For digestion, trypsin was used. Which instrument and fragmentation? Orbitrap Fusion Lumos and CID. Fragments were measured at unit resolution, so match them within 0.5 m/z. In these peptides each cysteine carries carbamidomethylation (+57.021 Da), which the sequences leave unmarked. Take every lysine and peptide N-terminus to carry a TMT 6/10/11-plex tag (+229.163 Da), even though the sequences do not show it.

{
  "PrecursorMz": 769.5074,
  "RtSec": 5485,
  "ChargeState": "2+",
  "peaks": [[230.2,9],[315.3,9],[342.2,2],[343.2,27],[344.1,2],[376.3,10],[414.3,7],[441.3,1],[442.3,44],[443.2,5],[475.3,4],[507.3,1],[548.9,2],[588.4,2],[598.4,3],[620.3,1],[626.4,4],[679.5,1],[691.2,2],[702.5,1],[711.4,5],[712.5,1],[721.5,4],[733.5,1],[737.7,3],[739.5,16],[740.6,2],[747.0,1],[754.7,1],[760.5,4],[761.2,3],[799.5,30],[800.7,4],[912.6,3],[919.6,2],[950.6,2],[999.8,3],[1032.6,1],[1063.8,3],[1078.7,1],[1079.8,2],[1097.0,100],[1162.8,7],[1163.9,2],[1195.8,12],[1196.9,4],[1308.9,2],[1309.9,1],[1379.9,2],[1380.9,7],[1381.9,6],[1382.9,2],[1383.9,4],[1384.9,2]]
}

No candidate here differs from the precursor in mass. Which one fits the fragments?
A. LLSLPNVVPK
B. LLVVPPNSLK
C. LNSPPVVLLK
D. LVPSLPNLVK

D, that is, LVPSLPNLVK. Matched b and y ions by option: 6 for A, 6 for B, 6 for C and 18 for D.

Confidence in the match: very strong
Explained peaks: 376.3 y1 | 475.3 y2 | 588.4 y3 | 702.5 y4 | 799.5 y5 | 912.6 y6 | 1195.8 y9 | 343.2 b1 | 442.3 b2 | 626.4 b4 | 739.5 b5 | 950.6 b7 | 1063.8 b8 | 1162.8 b9 | 721.5 b5-H2O | 315.3 a1 | 414.3 a2 | 711.4 a5 | 760.5 parent-H2O²⁺ | 443.2 b2 isotope | 740.6 b5 isotope | 800.7 y5 isotope | 1163.9 b9 isotope | 1196.9 y9 isotope